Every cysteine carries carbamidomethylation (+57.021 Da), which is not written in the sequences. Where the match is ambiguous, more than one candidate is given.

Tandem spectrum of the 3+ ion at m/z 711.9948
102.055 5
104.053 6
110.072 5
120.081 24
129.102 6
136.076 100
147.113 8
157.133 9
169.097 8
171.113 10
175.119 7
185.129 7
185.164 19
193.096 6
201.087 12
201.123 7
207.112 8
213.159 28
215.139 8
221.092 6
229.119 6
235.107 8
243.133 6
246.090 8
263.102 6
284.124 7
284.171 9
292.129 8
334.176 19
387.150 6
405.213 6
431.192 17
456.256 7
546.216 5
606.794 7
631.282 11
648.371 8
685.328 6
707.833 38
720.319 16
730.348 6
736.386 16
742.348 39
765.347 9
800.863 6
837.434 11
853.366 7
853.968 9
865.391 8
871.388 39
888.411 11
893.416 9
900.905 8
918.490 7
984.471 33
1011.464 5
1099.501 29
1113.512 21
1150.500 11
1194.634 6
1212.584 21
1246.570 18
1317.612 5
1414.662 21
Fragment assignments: 147.113 (y1), 284.171 (y2), 456.256 (y4), 685.328 (y6), 742.348 (y7), 871.388 (y8), 984.471 (y9), 1099.501 (y10), 1246.570 (y11), 1317.612 (y12), 1414.662 (y13), 707.833 (y13(2+)), 765.347 (y14(2+)), 800.863 (y15(2+)), 865.391 (y16(2+)), 900.905 (y17(2+)), 171.113 (b2), 334.176 (b3), 405.213 (b4), 720.319 (b7), 888.411 (b9), 1150.500 (b11), 129.102 (y1-H2O), 169.097 (int. PA), 193.096 (int. GY-CO), 201.087 (int. AE), 201.123 (int. DI-CO), 207.112 (int. YA-CO), 215.139 (int. IE-CO), 221.092 (int. GY), 229.119 (int. DI), 235.107 (int. YA), 243.133 (int. IE), 263.102 (int. FD), 284.124 (int. ADP), 292.129 (int. GYA), 387.150 (int. AEAD), 431.192 (int. DPAF), 102.055 (immonium E), 110.072 (immonium H), 120.081 (immonium F), 136.076 (immonium Y)
Hits:
1. LGYAEADPAFDIEGNDTAHK (prob. 99%)
Mods: none; Formula: C93H136N24O34; Calculated mass: 2132.9651 Da; Precursor error: -1.2 ppm; Matched intensity: 73%; Bonds covered: 16 of 19; Neutral mass: 2132.963 Da; Order not fixed by the main ion series: L1-G2, N15-D16, T17-A18

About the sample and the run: The protease used was trypsin. Precursors were fragmented using HCD; instrument: Orbitrap Exploris 480.